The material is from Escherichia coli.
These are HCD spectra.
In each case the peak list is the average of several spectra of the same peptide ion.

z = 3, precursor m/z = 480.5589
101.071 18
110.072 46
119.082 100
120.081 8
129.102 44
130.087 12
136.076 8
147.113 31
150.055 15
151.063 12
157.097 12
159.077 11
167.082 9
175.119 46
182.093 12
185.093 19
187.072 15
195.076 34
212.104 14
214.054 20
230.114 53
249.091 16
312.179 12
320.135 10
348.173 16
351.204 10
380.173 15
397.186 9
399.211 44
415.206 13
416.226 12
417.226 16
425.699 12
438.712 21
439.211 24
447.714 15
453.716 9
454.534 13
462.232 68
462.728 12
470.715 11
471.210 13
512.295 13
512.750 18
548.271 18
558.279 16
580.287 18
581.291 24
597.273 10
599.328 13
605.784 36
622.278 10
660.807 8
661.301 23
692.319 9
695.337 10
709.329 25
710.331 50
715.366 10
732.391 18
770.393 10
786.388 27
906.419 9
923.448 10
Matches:
- TQDATHGN(+15.99)SLSHR, secure, 99%
Modified residues: oxidation on N8
Molecular formula: C56H90N22O23
Monoisotopic mass: 1438.6549 Da
Cleavages seen: 10 of 12
Protein: Large ribosomal subunit protein uL3 (rplC, P60438)
Location: 129-141
Ion assignments:
immonium Q	101.071
immonium H	110.072
y1	175.119
b2-H2O	212.104
b2	230.114
y2	312.179
y3	399.211
y8-NH3++	453.716
y8++	462.232
y8++ isotope	462.728
y4	512.295
y9++	512.750
y10++	548.271
y11-NH3++	597.273
y5	599.328
y11++	605.784
y12-H2O++	660.807
y12-NH3++	661.301
y7	786.388
y8-NH3	906.419
y8	923.448